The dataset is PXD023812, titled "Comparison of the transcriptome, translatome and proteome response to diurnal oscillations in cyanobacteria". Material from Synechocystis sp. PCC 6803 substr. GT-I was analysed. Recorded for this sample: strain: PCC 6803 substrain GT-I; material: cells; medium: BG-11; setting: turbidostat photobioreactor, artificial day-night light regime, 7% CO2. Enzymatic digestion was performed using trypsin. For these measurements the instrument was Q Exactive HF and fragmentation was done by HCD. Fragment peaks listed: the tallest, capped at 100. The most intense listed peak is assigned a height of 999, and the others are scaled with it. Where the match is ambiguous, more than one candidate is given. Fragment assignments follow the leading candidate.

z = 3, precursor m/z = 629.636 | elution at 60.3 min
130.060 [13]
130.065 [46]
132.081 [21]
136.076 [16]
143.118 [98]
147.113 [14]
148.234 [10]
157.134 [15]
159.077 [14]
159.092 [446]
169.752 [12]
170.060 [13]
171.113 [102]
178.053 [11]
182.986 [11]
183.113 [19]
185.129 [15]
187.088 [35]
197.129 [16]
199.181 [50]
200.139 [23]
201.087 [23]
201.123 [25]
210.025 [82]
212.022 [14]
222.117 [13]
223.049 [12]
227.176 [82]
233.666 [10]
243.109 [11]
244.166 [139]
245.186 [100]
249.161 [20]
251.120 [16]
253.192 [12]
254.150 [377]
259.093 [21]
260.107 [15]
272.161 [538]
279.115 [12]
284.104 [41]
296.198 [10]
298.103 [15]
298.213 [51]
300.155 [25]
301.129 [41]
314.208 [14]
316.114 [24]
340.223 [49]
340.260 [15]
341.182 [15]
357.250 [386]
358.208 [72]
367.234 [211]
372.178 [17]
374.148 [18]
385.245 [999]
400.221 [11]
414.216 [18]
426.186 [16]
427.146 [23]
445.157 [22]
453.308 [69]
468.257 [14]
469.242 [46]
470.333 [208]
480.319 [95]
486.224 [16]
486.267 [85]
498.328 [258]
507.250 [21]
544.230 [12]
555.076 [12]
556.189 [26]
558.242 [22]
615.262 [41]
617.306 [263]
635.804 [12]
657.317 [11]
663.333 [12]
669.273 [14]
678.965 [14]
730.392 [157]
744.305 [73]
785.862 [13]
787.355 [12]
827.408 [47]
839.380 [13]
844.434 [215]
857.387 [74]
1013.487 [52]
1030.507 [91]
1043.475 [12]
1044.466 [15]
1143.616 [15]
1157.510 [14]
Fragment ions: 147.113 -> y1 +K | 244.166 -> y2 +P | 358.208 -> y3 +N | 486.267 -> y4 +Q | 617.306 -> y5 +M | 730.392 -> y6 +L | 844.434 -> y7 +N | 1030.507 -> y8 +W | 171.113 -> b2 +VA | 300.155 -> b3 +E | 486.224 -> b5 +N[+0.9840]A | 615.262 -> b6 +E | 744.305 -> b7 +E | 857.387 -> b8 +L | 1043.475 -> b9 +W | 1157.510 -> b10 +N | 341.182 -> y3-NH3 | 468.257 -> y4-H2O | 469.242 -> y4-NH3 | 827.408 -> y7-NH3 | 1013.487 -> y8-NH3 | 507.250 -> y8-NH3^2 | 785.862 -> y13-NH3^2 | 839.380 -> b8-H2O | 143.118 -> a2 | 272.161 -> a3 | 201.087 -> internal-AE | 243.109 -> internal-QN | 259.093 -> internal-EE | 260.107 -> internal-MQ | 298.103 -> internal-AEN[+0.9840]-H2O | 301.129 -> internal-WN | 316.114 -> internal-AEN[+0.9840] | 372.178 -> internal-EEL | 374.148 -> internal-MQN | 414.216 -> internal-LWN | 445.157 -> internal-EN[+0.9840]AE | 159.092 -> imm. W
Best match: VAEN[+0.9840]AEELWNLMQNPK
Certainty: almost certain
Formula: C82H127N21O28S
Calculated monoisotopic mass: 1885.8880 Da
Intensity explained: 44%
Bonds covered: 13 of 15
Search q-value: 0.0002
Protein match: Ferredoxin--NADP reductase (petH, Q55318)
Position in protein: 350-365